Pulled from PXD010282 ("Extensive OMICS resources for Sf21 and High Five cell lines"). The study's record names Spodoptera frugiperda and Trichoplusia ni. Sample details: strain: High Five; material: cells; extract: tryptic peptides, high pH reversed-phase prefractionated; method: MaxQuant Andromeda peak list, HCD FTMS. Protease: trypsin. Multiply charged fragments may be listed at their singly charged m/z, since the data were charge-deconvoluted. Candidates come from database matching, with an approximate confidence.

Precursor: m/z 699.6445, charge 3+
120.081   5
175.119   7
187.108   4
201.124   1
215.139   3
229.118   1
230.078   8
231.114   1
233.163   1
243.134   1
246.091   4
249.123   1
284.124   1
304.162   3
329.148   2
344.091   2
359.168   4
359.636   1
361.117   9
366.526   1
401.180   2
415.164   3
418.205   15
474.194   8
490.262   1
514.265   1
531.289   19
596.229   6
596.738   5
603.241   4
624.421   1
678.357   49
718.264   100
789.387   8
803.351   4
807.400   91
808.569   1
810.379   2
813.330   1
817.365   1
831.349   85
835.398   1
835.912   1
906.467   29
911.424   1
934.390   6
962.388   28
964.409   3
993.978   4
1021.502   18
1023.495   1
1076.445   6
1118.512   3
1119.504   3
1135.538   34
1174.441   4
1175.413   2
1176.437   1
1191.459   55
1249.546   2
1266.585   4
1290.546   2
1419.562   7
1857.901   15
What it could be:
1. RSDDEDIMNDVEFLNER (99%)
PTMs: none; Molecular formula: C85H133N25O35S; Backbone bonds with an ion: 14 of 16; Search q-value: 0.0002; From protein: V-type proton ATPase subunit H isoform X1 (LOC113492751, A0A7E5VD25); Measured neutral mass: 2095.912 Da; Stretches of unproven order: R1-D3
Identified fragments: 120.081 is Imm-F; 175.119 is y1+; 201.124 is internal DI-CO; 229.118 is internal DI; 230.078 is internal ND; 246.091 is internal MN; 304.162 is y2+; 329.148 is internal NDV; 359.168 is b3+; 359.636 is b6++; 361.117 is internal MND; 401.180 is y3-NH3+; 418.205 is y3+; 474.194 is b4+; 514.265 is y4-NH3+; 531.289 is y4+; 596.229 is b10++; 603.241 is b5+; 678.357 is y5+; 718.264 is b6+; 789.387 is y6-H2O+; 803.351 is a7+; 807.400 is y6+; 813.330 is b7-H2O+; 831.349 is b7+; 906.467 is y7+; 934.390 is a8+; 962.388 is b8+; 1021.502 is y8+; 1118.512 is y9-NH3+; 1135.538 is y9+; 1174.441 is b10-NH3+; 1191.459 is b10+; 1249.546 is y10-NH3+; 1266.585 is y10+; 1419.562 is b12+